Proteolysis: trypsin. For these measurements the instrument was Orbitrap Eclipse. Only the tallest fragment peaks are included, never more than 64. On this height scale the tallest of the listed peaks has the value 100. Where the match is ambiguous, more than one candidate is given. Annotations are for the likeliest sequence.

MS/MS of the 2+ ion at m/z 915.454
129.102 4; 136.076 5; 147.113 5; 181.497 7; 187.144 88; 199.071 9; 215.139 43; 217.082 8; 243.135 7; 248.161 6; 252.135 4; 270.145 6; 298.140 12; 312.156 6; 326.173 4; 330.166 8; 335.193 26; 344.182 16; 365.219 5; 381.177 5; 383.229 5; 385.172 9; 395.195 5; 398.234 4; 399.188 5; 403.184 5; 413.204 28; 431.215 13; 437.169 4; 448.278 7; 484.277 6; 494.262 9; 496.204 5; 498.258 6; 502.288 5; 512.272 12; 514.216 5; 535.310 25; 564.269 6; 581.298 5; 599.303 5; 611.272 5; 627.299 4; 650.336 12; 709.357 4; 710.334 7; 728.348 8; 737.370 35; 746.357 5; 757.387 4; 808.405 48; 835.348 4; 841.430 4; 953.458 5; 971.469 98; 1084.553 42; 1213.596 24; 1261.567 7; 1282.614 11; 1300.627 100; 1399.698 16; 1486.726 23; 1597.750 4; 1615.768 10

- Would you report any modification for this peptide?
  None.

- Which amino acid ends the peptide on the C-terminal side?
  K (lysine).

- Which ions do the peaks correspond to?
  [(147.113, "y(1) +K"), (248.161, "y(2) +T"), (335.193, "y(3) +S"), (448.278, "y(4) +I"), (535.310, "y(5) +S"), (650.336, "y(6) +D"), (737.370, "y(7) +S"), (808.405, "y(8) +A"), (971.469, "y(9) +Y"), (1084.553, "y(10) +I"), (1213.596, "y(11) +E"), (1300.627, "y(12) +S"), (1399.698, "y(13) +V"), (1486.726, "y(14) +S"), (1615.768, "y(15) +E"), (215.139, "b(2) +TL"), (344.182, "b(3) +E"), (431.215, "b(4) +S"), (746.357, "b(7) +VSE"), (129.102, "y(1)-H2O"), (953.458, "y(9)-H2O"), (1282.614, "y(12)-H2O"), (1597.750, "y(15)-H2O"), (326.173, "b(3)-H2O"), (413.204, "b(4)-H2O"), (512.272, "b(5)-H2O"), (599.303, "b(6)-H2O"), (728.348, "b(7)-H2O"), (841.430, "b(8)-H2O"), (187.144, "a(2)"), (199.071, "internal ES-H2O"), (217.082, "internal ES"), (243.135, "internal LE"), (312.156, "internal LES-H2O"), (330.166, "internal LES"), (403.184, "internal ESVS"), (437.169, "internal YASD"), (136.076, "immonium Y")]

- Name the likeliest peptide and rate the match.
  TLESVSEIYASDSISTK
Certainty: 0.99

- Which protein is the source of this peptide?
  Phosphoglycerate mutase family protein (KIW84_041825, A0A9D4X9C5, Pisum sativum), residues 191 to 207.

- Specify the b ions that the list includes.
  b2, b3, b4 and b7.

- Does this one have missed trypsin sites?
  No missed cleavages.

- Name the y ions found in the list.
  y1, y2, y3, y4, y5, y6, y7, y8, y9, y10, y11, y12, y13, y14 and y15.